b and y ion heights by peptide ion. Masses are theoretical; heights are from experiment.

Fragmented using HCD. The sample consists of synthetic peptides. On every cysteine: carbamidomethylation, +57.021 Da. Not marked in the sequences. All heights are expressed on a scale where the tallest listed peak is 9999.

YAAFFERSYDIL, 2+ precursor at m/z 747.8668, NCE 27
132.1019/1212 "y1"
235.1077/9594 "b2"
245.1860/2323 "y2"
306.1448/6264 "b3"
453.2133/1313 "b4"
600.2817/505 "b5"
625.7775/5454 "b10++"
682.3195/808 "b11++"
766.4094/1212 "y6"
885.4254/505 "b7"
895.4520/2020 "y7"
972.4574/505 "b8"
1042.5204/5048 "y8"
1135.5208/1212 "b9"
1189.5887/3940 "y9"
1250.5476/9999 "b10"
1260.6259/5556 "y10"
1331.6631/909 "y11"
1363.6317/1313 "b11"

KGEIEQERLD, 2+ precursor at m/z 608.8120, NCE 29
134.0448/270 "y1"
186.1237/1757 "b2"
247.1288/676 "y2"
315.1663/2703 "b3"
403.2299/2162 "y3"
428.2504/2027 "b4"
485.7513/4054 "b8++"
532.2725/1622 "y4"
542.2933/2703 "b9++"
557.2930/1081 "b5"
660.3311/3379 "y5"
685.3515/406 "b6"
789.3737/5269 "y6"
814.3941/540 "b7"
902.4578/3379 "y7"
1031.5004/2298 "y8"
1088.5219/9999 "y9"

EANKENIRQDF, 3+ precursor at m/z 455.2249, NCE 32
166.0863/8900 "y1"
201.0870/500 "b2"
281.1132/1400 "y2"
400.2009/4099 "b7++"
443.2249/1300 "b4"
461.2249/800 "y7++"
478.2514/1000 "b8++"
525.2723/2300 "y8++"
565.2729/9999 "y4"
599.7942/900 "b10++"
617.8124/900 "y10++"
678.3569/2300 "y5"
686.3104/500 "b6"
792.3999/2700 "y6"
921.4424/2099 "y7"

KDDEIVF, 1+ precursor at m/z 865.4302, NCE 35
166.0863/1500 "y1"
244.1292/9999 "b2"
359.1561/9799 "b3"
488.1987/800 "b4"
601.2828/1000 "b5"
700.3512/3200 "b6"

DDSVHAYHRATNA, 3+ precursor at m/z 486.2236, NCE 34
204.0979/600 "y2"
231.0612/5200 "b2"
305.1456/100 "y3"
318.0932/1999 "b3"
335.1750/600 "y6++"
416.7067/300 "y7++"
452.2252/1100 "y8++"
463.1936/100 "b8++"
520.7546/9999 "y9++"
532.2838/1600 "y5"
541.2441/600 "b9++"
554.2205/1100 "b5"
570.2889/3601 "y10++"
576.7627/400 "b10++"
613.8049/5297 "y11++"
625.2576/800 "b6"
627.2865/2600 "b11++"
669.3427/2400 "y6"
671.3184/1700 "y12++"
684.3080/1999 "b12++"
788.3210/200 "b7"
832.4060/3100 "y7"
903.4431/3501 "y8"
1040.5021/400 "y9"

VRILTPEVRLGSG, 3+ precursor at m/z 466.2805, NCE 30
163.0713/800 "y2"
220.0928/200 "y3"
241.6761/100 "b4++"
256.1768/1200 "b2"
292.2000/1400 "b5++"
333.1768/200 "y4"
340.7263/300 "b6++"
369.2609/1700 "b3"
407.7245/9999 "y8++"
458.2484/100 "y9++"
482.3449/5497 "b4"
489.2780/1800 "y5"
532.8324/800 "b9++"
583.3926/6601 "b5"
588.3464/7201 "y6"
617.8851/800 "b11++"
661.4012/500 "b12++"
717.3890/5097 "y7"
809.4880/800 "b7"
814.4418/6498 "y8"
915.4894/200 "y9"

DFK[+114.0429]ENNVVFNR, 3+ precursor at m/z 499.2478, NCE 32
175.1190/1000 "y1"
263.1026/400 "b2"
268.1530/100 "y4++"
289.1619/600 "y2"
431.6881/300 "b6++"
436.2303/5698 "y3"
505.2405/600 "b3"
535.2987/9999 "y4"
617.3204/200 "y9++"
634.2831/200 "b4"
634.3671/800 "y5"
862.3690/700 "b6"
961.4374/200 "b7"

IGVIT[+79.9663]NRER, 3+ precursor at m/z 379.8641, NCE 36
171.1128/2199 "b2"
175.1190/9999 "y1"
230.6350/300 "y3++"
270.1812/400 "b3"
287.6564/4799 "y4++"
304.1616/2900 "y2"
460.2627/700 "y3"
574.3056/1800 "y4"

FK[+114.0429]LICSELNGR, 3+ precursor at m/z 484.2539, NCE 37
175.1190/5497 "y1"
232.1404/1899 "y2"
346.1833/6201 "y3"
390.2136/2099 "b2"
459.2674/9999 "y4"
503.2976/3999 "b3"
588.3100/3501 "y5"
616.3817/2300 "b4"
675.3420/6899 "y6"
776.4124/200 "b5"
835.3727/1400 "y7"
863.4444/300 "b6"
948.4567/200 "y8"
992.4870/200 "b7"